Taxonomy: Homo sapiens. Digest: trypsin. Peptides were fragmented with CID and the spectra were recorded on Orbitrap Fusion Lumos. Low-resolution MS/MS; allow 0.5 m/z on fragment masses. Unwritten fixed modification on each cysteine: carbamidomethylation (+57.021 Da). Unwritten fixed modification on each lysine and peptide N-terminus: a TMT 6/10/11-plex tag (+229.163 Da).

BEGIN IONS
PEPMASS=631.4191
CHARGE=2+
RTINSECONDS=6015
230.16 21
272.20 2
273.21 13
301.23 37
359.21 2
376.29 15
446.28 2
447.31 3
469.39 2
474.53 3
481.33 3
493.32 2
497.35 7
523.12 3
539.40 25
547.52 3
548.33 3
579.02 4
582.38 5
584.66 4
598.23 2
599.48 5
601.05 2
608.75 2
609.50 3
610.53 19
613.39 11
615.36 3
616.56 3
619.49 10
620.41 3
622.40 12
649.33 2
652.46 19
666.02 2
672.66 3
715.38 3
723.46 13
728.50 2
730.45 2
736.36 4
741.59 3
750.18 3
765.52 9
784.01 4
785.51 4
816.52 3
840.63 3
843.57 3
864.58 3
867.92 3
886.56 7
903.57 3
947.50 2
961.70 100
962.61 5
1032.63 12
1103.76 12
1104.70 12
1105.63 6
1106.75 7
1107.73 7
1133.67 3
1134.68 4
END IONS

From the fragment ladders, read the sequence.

With m/z 631.4191 and charge 2+, the precursor has a neutral mass of 1260.824 Da.

y ions, from the C-terminus, starting at water plus a proton (19.018):
y1 376.29: +357.27 = K(+229.16)
y2 539.40: +163.11 = Y
y3 652.46: +113.06 = L/I
y4 765.52: +113.06 = L/I
y5 864.58: +99.06 = V
y6 961.70: +97.12 = P
Subtract the last y ion from the whole peptide (MH+): 300.13 = A with the terminal +229.16

The b series is read from the N-terminus and starts from a proton (1.007):
b1 301.23: +300.22 = A with the terminal +229.16
b3 497.35: +196.12 = a gap that could be P + V
b4 610.53: +113.18 = L/I
b5 723.46: +112.93 = L/I
b6 886.56: +163.10 = Y
From the last b ion to the whole peptide (MH+ - H2O): 357.26 = K(+229.16)

Record: peptide APVIIYK, matched; mass 1260.821 Da, calculated. The mass differences alone cannot distinguish L from I.

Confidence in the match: 99%
Peak assignments:
ion	m/z
a1	273.21
b1	301.23
y1-NH3	359.21
y1	376.29
a3	469.39
y6^2+	481.33
b3	497.35
y2	539.40
b4	610.53
prec-H2O^2+	622.40
y3	652.46
b5	723.46
y4	765.52
y5	864.58
b6	886.56
y6	961.70
y6 isotope	962.61